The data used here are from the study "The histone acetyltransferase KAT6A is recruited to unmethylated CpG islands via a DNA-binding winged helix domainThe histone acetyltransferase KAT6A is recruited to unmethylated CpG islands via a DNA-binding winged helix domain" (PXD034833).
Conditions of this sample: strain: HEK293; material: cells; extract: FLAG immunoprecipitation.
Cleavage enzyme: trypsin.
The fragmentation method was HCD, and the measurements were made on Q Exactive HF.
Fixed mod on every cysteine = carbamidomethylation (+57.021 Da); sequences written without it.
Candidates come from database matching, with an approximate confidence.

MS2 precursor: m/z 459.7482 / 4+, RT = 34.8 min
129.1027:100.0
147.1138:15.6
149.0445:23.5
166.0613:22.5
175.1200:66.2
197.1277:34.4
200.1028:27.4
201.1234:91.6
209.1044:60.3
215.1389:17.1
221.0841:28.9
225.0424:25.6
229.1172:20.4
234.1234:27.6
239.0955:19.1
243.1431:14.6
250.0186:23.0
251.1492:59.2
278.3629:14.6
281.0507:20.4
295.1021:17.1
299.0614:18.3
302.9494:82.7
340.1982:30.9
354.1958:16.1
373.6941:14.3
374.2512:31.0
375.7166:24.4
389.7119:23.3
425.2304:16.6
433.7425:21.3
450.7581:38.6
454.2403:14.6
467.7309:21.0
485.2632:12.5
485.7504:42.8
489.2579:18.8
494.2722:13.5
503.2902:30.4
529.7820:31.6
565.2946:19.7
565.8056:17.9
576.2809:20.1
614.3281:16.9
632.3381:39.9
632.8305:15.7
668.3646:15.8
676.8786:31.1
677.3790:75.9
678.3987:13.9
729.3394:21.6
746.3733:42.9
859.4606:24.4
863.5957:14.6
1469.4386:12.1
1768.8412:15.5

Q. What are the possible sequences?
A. AHQKELAAQLNEEAKR
ID confidence: 0.99
Runners-up: none

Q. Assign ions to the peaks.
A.
- y1, 175.1200
- b2, 209.1044
- y6, 746.3733
- y8-NH3 2+, 485.7504
- y5, 632.3381
- y9 2+, 529.7820
- y3, 374.2512
- y4, 503.2902
- y7, 859.4606
- b7 2+, 389.7119
- y6-NH3, 729.3394
- b5-H2O, 576.2809
- y10 2+, 565.2946
- b9 2+, 489.2579
- y5-H2O, 614.3281
- b8 2+, 425.2304
- b6 2+, 354.1958
- y4-H2O 2+, 243.1431
- y6 2+, 373.6941
- y8 2+, 494.2722
- y8-H2O 2+, 485.2632

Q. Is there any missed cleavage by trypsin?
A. 2 missed, following K4 and K15.

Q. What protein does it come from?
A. FACT complex subunit SPT16 (SUPT16H, Q9Y5B9), residues 476 to 491.

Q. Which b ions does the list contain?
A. b2, b6, b7, b8 and b9.

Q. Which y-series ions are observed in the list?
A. y1, y3, y4, y5, y6, y7, y8, y9 and y10.